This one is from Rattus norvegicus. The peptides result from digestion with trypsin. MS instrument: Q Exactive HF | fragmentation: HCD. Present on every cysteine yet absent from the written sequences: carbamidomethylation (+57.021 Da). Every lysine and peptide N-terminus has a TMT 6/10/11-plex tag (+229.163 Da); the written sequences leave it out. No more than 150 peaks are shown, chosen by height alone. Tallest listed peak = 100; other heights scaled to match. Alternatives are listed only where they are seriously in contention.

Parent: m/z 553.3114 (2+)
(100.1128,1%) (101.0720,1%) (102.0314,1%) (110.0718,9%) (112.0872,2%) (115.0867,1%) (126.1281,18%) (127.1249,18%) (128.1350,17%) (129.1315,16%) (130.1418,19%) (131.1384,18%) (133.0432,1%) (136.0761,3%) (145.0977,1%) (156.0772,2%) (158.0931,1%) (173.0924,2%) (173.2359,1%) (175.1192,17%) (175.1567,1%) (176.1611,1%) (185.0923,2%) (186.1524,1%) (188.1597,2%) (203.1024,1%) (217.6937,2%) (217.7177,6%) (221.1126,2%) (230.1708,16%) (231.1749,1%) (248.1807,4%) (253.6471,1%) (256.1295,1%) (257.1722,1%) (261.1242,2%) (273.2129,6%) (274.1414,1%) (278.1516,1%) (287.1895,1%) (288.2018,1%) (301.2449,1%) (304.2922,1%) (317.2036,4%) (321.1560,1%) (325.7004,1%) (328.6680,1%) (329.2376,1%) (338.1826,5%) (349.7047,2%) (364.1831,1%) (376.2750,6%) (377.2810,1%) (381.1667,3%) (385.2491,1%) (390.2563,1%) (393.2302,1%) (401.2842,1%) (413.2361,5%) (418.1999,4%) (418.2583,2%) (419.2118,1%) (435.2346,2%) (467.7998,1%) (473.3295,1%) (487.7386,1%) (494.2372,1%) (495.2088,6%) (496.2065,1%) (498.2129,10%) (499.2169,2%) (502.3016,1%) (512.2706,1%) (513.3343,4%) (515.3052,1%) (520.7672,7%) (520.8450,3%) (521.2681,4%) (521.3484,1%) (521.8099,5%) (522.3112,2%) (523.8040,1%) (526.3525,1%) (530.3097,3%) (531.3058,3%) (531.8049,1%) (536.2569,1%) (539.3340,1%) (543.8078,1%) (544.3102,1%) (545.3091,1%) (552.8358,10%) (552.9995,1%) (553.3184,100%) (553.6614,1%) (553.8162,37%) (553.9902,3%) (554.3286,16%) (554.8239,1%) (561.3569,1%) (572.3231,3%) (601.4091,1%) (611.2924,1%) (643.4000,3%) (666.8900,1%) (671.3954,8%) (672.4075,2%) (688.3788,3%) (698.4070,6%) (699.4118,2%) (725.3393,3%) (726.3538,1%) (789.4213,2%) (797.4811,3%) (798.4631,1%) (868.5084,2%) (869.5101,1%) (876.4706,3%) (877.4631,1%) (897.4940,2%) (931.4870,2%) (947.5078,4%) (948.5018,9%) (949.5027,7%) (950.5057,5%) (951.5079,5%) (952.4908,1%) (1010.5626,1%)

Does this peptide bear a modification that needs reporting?
No, none.

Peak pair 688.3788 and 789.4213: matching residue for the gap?
Observed 101.0425, residue mass 101.0477, matched to threonine (T).

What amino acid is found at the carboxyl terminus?
Arginine [R].

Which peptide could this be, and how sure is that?
1. STPGVPYR | 0.90

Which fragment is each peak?
- imm. R-NH3, 112.09
- reporter ion, 126.13
- reporter ion, 127.12
- reporter ion, 128.14
- reporter ion, 129.13
- reporter ion, 130.14
- reporter ion, 131.14
- imm. Y, 136.08
- y1-NH3, 158.09
- y1, 175.12
- intact tag, 230.17
- intact tag+i, 231.17
- int(TPG), 256.13
- b1, 317.20
- y2-NH3, 321.16
- y2, 338.18
- a2, 390.26
- b2, 418.26
- y3, 435.23
- b3, 515.31
- precursor²⁺, 553.32
- precursor²⁺+i, 553.82
- b4, 572.32
- a5, 643.40
- b5, 671.40
- y6, 688.38
- y7, 789.42

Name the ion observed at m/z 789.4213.
mz=789.4213; ion=y7; description=the last 7 residues (TPGVPYR), charge 1+

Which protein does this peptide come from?
NIPA-like domain containing 3 (Nipal3, A0A8I5YC77), residues 395 to 402.

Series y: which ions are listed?
y1, y2, y3, y6 and y7.

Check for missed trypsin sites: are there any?
The peptide contains none.